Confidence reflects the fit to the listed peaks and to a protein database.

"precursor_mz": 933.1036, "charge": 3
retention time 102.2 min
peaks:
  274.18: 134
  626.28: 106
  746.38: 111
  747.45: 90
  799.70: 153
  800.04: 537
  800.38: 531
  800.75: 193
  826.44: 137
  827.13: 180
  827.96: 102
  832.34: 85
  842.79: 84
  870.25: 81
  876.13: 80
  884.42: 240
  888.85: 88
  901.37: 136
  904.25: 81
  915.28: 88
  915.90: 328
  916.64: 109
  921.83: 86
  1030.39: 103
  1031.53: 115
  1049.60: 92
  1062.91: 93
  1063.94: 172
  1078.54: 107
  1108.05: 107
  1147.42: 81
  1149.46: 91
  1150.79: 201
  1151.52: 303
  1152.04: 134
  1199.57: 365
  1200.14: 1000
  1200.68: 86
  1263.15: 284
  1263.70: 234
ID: C(pyrocam)EKPPLC(cam)YDFSNVGTYLNRPEVR [tentative, 40%]; something else [tentative, 60%]
Precursor neutral mass: 2796.289 Da
Interpreted peaks: 800.04 = y20^3, 1199.57 = y20^2, 884.42 = y15^2, 1150.79 = y19^2, 274.18 = y2, 1031.53 = b8, 1149.46 = b19^2, 1147.42 = y9

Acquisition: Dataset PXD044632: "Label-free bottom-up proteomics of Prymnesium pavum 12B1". Taxon: Prymnesium parvum. Sample conditions: strain: 12B1; material: lyophilized cell pellet; extract: tryptic peptides (urea/SDS lysate). Protein cleavage by trypsin. For these measurements the instrument was Orbitrap Fusion and fragmentation was done by CID. Expect fragment mass errors of up to 0.5 m/z.